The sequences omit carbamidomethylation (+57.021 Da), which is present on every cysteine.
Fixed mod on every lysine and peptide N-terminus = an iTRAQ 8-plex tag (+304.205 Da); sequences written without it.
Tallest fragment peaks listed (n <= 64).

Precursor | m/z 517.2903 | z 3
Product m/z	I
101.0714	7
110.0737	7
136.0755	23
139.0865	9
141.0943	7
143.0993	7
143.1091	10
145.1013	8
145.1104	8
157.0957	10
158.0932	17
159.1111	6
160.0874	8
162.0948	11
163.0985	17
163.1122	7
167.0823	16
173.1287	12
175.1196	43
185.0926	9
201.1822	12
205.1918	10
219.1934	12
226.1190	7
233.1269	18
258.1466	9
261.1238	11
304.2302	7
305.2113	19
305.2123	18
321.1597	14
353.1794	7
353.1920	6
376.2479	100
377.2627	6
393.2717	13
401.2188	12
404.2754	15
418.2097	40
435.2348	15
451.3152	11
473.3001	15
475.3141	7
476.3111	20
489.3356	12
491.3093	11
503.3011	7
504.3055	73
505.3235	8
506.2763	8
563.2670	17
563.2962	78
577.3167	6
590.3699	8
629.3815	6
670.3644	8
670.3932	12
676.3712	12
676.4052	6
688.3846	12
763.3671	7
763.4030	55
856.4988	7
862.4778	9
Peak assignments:
175.1196	y1
435.2348	y3
506.2763	y4
563.2962	y5
676.3712	y6
763.4030	y7
862.4778	y8
376.2479	b1
504.3055	b2
688.3846	b4
158.0932	y1-NH3
321.1597	y2-NH3
418.2097	y3-NH3
670.3932	b4-H2O
856.4988	b6-H2O
476.3111	a2
157.0957	internal PS-CO
167.0823	internal PS-H2O
185.0926	internal PS
226.1190	internal QP
233.1269	internal PY-CO
258.1466	internal SLG
261.1238	internal PY
101.0714	imm(Q)
136.0755	imm(Y)
305.2113	tag ion
ID: AQPSVSLGAPYR (secure, 99%)
Modified residues: only the fixed ones | Calculated monoisotopic mass: 1548.8567 Da | Explained intensity: 63% | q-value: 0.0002 | Species: Felis catus | Observed mass: 1548.849 Da

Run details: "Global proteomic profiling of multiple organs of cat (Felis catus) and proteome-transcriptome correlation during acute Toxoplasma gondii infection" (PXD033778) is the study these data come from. The sample derives from Felis catus. Sample conditions: time: 7 days post-infection. The protein sample was treated with trypsin for digestion. Spectra were acquired on TripleTOF 5600.